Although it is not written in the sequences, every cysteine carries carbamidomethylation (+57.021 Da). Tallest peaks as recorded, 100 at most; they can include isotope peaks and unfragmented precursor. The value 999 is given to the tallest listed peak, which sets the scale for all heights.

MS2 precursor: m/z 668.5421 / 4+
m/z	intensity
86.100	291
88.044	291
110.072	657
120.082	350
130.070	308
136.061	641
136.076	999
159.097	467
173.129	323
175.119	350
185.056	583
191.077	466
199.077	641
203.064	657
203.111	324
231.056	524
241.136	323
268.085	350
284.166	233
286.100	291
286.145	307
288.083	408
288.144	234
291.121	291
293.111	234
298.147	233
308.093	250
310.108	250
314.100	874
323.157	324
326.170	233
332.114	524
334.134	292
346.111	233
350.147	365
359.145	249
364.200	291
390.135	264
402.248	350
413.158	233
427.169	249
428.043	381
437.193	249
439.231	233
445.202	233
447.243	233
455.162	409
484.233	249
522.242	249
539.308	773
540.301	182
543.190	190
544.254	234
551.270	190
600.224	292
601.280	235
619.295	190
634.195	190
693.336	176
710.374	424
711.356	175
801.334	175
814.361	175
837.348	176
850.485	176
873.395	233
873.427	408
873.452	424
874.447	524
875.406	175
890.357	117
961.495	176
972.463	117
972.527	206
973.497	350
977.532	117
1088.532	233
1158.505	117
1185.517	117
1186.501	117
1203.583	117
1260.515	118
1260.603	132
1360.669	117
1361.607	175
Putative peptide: DDTVYWVESDTTGDDVYGNHQVR
Conf.: 90%
Molecular formula: C114H163N31O44; Theoretical neutral mass: 2670.1470 Da; Explained intensity: 27%; Cleavages seen: 7 of 22; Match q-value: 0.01; From protein: Probable dimethyl sulfoxide reductase chain YnfF (ynfF, P77783); Residues: 75-97; Order not shown by the fragments: V4-V16, G18-N19, Q21-V22
Marked peaks: 175.119 = y1 +R | 402.248 = y3 +QV | 539.308 = y4 +H | 710.374 = y6 +GN | 873.427 = y7 +Y | 814.361 = y21^3+ | 332.114 = b3 +DDT | 693.336 = y6-NH3 | 1185.517 = y10-NH3 | 314.100 = b3-H2O | 203.064 = a2 | 288.083 = GDD internal | 437.193 = GNHQ internal | 110.072 = H immonium | 136.076 = Y immonium

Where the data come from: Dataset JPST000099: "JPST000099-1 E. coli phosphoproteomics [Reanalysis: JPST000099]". The sample was obtained from Escherichia coli. The sample: extract: phosphopeptide enrichment. Digestion enzyme: trypsin. Instrument: TripleTOF 5600.